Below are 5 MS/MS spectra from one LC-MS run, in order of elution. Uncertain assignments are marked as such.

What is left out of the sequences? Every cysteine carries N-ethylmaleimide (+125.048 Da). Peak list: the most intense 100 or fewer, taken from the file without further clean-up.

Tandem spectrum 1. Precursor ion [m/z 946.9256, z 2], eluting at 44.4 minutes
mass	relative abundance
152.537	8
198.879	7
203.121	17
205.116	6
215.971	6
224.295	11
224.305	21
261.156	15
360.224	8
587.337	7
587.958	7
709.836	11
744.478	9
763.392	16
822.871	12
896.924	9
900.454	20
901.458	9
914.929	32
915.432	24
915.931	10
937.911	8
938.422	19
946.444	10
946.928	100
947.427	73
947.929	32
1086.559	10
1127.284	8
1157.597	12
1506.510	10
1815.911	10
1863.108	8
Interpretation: MVEDNM(+15.99)ASVHSTSQVNK
Probability: 80%
Other contenders: M(+15.99)VEDNMASVHSTSQVNK (5%)
Too few site-determining ions to place the modification firmly.
Species: Drosophila melanogaster
Ion assignments (first sequence):
| m/z | ion |
|---|---|
| 203.121 | a2+ |
| 261.156 | y2+ |
| 360.224 | y3+ |
| 709.836 | y13++ |
| 763.392 | y7+ |
| 822.871 | y15-H2O++ |
| 900.454 | y8+ |
| 901.458 | y8+ M+1 |
| 914.929 | precursor-CH4SO++ |
| 915.432 | precursor-CH4SO++ M+1 |
| 915.931 | precursor-CH4SO++ M+2 |
| 937.911 | precursor-H2O++ |
| 938.422 | precursor-NH3++ |
| 946.928 | precursor++ |
| 947.427 | precursor++ M+1 |
| 947.929 | precursor++ M+2 |
| 1086.559 | y10+ |
| 1157.597 | y11+ |

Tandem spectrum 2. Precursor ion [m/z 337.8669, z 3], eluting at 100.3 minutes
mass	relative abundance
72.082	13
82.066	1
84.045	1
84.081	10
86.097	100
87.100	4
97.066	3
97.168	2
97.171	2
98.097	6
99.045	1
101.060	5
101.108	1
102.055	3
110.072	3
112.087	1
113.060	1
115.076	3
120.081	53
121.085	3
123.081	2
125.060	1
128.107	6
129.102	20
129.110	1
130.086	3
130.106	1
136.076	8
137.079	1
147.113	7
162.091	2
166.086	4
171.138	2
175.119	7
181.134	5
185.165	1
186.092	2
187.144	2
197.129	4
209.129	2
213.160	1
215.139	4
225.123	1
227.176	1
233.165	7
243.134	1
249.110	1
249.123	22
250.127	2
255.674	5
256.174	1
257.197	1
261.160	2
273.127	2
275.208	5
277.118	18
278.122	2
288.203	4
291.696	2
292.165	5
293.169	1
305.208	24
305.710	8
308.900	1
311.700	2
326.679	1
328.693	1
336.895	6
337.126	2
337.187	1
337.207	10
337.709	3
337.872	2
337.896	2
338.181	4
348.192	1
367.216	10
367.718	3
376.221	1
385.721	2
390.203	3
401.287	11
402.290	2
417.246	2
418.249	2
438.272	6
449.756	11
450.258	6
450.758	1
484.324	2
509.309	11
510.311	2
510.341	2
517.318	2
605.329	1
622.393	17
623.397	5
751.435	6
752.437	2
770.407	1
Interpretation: LFELAYKK
Probability: 99%
Other contenders: none found
Modifications: none
Calculated monoisotopic mass: 1010.5801 Da
Species: Drosophila melanogaster
Ion assignments:
| m/z | ion |
|---|---|
| 84.045 | immonium E-H2O |
| 84.081 | immonium K-NH3 |
| 86.097 | immonium L/I |
| 87.100 | immonium L/I M+1 |
| 101.108 | immonium K |
| 102.055 | immonium E |
| 120.081 | immonium F |
| 121.085 | immonium F M+1 |
| 129.102 | y1-H2O+ |
| 130.086 | y1-NH3+ |
| 130.106 | y1-H2O+ M+1 |
| 136.076 | immonium Y |
| 137.079 | immonium Y M+1 |
| 147.113 | y1+ |
| 215.139 | int EL-CO |
| 225.123 | int EL-H2O |
| 233.165 | a2+ |
| 243.134 | int EL |
| 249.123 | int FE-CO |
| 250.127 | int FE-CO M+1 |
| 257.197 | y2-H2O+ |
| 261.160 | b2+ |
| 275.208 | y2+ |
| 277.118 | int FE |
| 278.122 | int FE M+1 |
| 292.165 | int YK |
| 293.169 | int YK M+1 |
| 311.700 | y5++ |
| 348.192 | int LAY |
| 367.216 | y6-H2O++ |
| 367.718 | y6-H2O++ M+1 |
| 376.221 | y6++ |
| 390.203 | b3+ |
| 438.272 | y3+ |
| 449.756 | y7++ |
| 450.258 | y7++ M+1 |
| 450.758 | y7++ M+2 |
| 509.309 | y4+ |
| 510.311 | y4+ M+1 |
| 622.393 | y5+ |
| 623.397 | y5+ M+1 |
| 751.435 | y6+ |
| 752.437 | y6+ M+1 |

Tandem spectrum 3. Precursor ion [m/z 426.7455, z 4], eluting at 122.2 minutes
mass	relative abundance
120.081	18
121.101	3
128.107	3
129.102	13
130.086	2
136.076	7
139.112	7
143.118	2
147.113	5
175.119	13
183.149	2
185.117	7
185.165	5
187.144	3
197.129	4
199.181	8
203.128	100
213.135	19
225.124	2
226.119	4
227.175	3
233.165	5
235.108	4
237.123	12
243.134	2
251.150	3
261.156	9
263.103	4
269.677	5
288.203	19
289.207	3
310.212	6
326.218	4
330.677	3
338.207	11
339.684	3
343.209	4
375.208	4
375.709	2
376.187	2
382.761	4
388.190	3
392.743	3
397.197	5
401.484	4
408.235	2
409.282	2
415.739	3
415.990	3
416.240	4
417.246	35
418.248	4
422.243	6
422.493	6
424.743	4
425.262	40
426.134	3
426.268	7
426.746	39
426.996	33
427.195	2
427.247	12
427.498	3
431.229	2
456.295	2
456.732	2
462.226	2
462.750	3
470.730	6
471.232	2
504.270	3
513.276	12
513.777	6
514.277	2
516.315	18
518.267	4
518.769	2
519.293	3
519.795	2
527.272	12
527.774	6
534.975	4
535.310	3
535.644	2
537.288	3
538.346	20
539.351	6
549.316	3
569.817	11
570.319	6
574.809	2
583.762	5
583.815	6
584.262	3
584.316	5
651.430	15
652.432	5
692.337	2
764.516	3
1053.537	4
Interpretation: TYRKEDFLLIHIR
Probability: 99%
Other contenders: none found
Modifications: none
Calculated monoisotopic mass: 1702.9519 Da
Species: Drosophila melanogaster
Ion assignments:
| m/z | ion |
|---|---|
| 120.081 | immonium F |
| 136.076 | immonium Y |
| 175.119 | y1+ |
| 213.135 | y3++ |
| 237.123 | a2+ |
| 269.677 | y4++ |
| 288.203 | y2+ |
| 289.207 | y2+ M+1 |
| 326.218 | y5++ |
| 330.677 | b5-H2O++ |
| 339.684 | b5++ |
| 376.187 | int DFL |
| 382.761 | y6++ |
| 388.190 | b6-H2O++ |
| 397.197 | b6++ |
| 401.484 | y12++++ |
| 408.235 | y3-NH3+ |
| 422.243 | precursor-H2O++++ |
| 422.493 | precursor-NH3++++ |
| 426.746 | precursor++++ |
| 426.996 | precursor++++ M+1 |
| 427.247 | precursor++++ M+2 |
| 427.498 | precursor++++ M+3 |
| 456.295 | y7++ |
| 470.730 | b7++ |
| 471.232 | b7++ M+1 |
| 518.267 | b8-H2O++ |
| 518.769 | b8-H2O++ M+1 |
| 527.272 | b8++ |
| 527.774 | b8++ M+1 |
| 534.975 | y12+++ |
| 535.310 | y12+++ M+1 |
| 535.644 | y12+++ M+2 |
| 538.346 | y4+ |
| 539.351 | y4+ M+1 |
| 549.316 | b4+ |
| 569.817 | y9-NH3++ |
| 570.319 | y9-NH3++ M+1 |
| 574.809 | b9-H2O++ |
| 583.815 | b9++ |
| 584.316 | b9++ M+1 |
| 651.430 | y5+ |
| 652.432 | y5+ M+1 |
| 764.516 | y6+ |
| 1053.537 | b8+ |

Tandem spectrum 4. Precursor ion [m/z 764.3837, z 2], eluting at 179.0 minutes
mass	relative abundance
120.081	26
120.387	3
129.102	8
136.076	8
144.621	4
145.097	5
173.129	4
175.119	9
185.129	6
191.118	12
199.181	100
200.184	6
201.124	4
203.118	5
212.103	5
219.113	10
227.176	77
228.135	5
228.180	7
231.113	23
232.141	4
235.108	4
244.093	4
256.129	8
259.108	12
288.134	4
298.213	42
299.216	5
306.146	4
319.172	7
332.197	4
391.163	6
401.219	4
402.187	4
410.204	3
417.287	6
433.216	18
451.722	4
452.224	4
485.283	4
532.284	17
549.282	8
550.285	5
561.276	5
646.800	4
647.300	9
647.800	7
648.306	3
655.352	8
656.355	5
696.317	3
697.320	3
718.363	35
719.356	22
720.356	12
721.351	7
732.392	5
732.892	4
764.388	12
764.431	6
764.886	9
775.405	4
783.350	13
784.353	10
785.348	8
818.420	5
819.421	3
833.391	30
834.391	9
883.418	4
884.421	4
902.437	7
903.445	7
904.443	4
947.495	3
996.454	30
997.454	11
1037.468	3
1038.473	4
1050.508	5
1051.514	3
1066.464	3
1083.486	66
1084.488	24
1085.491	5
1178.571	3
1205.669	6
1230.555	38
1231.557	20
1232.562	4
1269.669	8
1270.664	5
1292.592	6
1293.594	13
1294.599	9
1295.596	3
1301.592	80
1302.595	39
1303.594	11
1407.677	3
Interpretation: IIAFSYDWVNSGR
Probability: 99%
Other contenders: none found
Modifications: none
Calculated monoisotopic mass: 1526.7518 Da
Species: Drosophila melanogaster
Ion assignments:
| m/z | ion |
|---|---|
| 120.081 | immonium F |
| 136.076 | immonium Y |
| 175.119 | y1+ |
| 185.129 | int IA |
| 191.118 | int AF-CO |
| 199.181 | a2+ |
| 200.184 | a2+ M+1 |
| 219.113 | int AF |
| 227.176 | b2+ |
| 228.180 | b2+ M+1 |
| 232.141 | y2+ |
| 235.108 | int FS |
| 288.134 | int AFS-H2O |
| 298.213 | b3+ |
| 299.216 | b3+ M+1 |
| 306.146 | int AFS |
| 319.172 | y3+ |
| 332.197 | int IAF |
| 433.216 | y4+ |
| 532.284 | y5+ |
| 718.363 | y6+ |
| 764.388 | precursor++ |
| 764.886 | precursor++ M+1 |
| 833.391 | y7+ |
| 834.391 | y7+ M+1 |
| 996.454 | y8+ |
| 997.454 | y8+ M+1 |
| 1066.464 | y9-NH3+ |
| 1083.486 | y9+ |
| 1084.488 | y9+ M+1 |
| 1085.491 | y9+ M+2 |
| 1230.555 | y10+ |
| 1231.557 | y10+ M+1 |
| 1232.562 | y10+ M+2 |
| 1301.592 | y11+ |
| 1302.595 | y11+ M+1 |
| 1303.594 | y11+ M+2 |

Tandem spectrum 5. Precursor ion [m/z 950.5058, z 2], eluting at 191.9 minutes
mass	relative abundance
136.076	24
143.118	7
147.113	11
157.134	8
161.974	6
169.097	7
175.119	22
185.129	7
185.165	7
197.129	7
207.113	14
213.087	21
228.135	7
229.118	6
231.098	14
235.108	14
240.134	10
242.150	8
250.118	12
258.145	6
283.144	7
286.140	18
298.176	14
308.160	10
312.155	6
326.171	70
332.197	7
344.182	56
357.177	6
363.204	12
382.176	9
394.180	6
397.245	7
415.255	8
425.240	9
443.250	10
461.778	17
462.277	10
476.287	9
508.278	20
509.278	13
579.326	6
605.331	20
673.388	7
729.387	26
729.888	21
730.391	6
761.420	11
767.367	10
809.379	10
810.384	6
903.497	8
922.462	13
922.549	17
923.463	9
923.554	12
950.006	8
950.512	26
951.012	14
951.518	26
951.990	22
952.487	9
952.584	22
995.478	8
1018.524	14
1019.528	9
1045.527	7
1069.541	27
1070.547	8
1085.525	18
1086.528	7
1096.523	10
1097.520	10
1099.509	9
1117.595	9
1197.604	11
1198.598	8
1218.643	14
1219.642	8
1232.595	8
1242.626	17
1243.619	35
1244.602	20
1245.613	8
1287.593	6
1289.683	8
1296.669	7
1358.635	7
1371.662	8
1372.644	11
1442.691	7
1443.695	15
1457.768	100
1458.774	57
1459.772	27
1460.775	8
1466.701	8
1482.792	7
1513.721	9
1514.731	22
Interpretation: ETIVPAATVDMVNEAIVK
Probability: 99%
Other contenders: none found
Modifications: none
Calculated monoisotopic mass: 1899.0023 Da
Ion assignments:
| m/z | ion |
|---|---|
| 147.113 | y1+ |
| 213.087 | b2-H2O+ |
| 231.098 | b2+ |
| 240.134 | int PAA |
| 326.171 | b3-H2O+ |
| 344.182 | b3+ |
| 415.255 | a4+ |
| 425.240 | b4-H2O+ |
| 443.250 | b4+ |
| 673.388 | y6+ |
| 729.387 | y14++ |
| 729.888 | y14++ M+1 |
| 730.391 | y14++ M+2 |
| 903.497 | y8+ |
| 950.512 | precursor++ |
| 951.012 | precursor++ M+1 |
| 951.518 | precursor++ M+2 |
| 1018.524 | y9+ |
| 1019.528 | y9+ M+1 |
| 1117.595 | y10+ |
| 1218.643 | y11+ |
| 1219.642 | y11+ M+1 |
| 1289.683 | y12+ |
| 1457.768 | y14+ |
| 1458.774 | y14+ M+1 |
| 1459.772 | y14+ M+2 |
| 1460.775 | y14+ M+3 |

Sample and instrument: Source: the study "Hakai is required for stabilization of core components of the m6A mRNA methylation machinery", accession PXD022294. The sample comes from Drosophila melanogaster. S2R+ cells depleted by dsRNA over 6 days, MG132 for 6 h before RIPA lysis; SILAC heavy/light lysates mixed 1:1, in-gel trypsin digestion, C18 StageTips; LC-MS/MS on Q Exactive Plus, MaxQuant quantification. The peptides come from proteins digested with trypsin. Mass spectrometer Q Exactive Plus, fragmentation HCD.